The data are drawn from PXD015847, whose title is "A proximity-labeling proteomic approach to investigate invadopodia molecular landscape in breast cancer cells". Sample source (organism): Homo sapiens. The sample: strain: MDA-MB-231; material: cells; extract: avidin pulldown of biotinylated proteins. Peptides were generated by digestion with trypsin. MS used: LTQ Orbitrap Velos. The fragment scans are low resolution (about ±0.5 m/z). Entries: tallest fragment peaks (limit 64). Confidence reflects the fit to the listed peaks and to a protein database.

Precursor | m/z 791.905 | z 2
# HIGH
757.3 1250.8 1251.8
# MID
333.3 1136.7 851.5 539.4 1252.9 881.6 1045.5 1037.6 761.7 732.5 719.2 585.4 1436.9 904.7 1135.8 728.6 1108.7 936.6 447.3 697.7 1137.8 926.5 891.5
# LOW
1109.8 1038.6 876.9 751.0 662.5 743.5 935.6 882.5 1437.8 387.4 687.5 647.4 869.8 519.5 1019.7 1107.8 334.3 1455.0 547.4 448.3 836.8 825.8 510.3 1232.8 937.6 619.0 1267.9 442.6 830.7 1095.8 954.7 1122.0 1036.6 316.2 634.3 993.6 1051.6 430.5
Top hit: RTQ[Deamidated]PTFGFTVNWK
Match confidence: 95%
Other contenders: n/a
Modified residues: deamidation on Q3
Calculated mass: 1581.7940 Da
Share of listed intensity explained: 46%
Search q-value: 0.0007
Protein match: Avidin (AVD, P02701)
Protein's organism: Gallus gallus
Precursor neutral mass: 1581.795 Da
Stretches of unproven order: R1-Q3, P4-T5, G7-F8
Matched peaks: 316.2 y2-NH3, 333.3 y2, 387.4 b3, 430.5 y3-NH3, 447.3 y3, 519.5 b9(2+), 585.4 b5, 647.4 y5, 719.2 b12(2+), 732.5 b6, 851.5 y7, 936.6 b8, 937.6 b8 13C, 1019.7 b9-H2O, 1037.6 b9, 1038.6 b9 13C, 1108.7 a10, 1136.7 b10, 1137.8 b10 13C, 1232.8 b11-H2O, 1250.8 b11, 1251.8 b11 13C, 1436.9 b12, 1437.8 b12 13C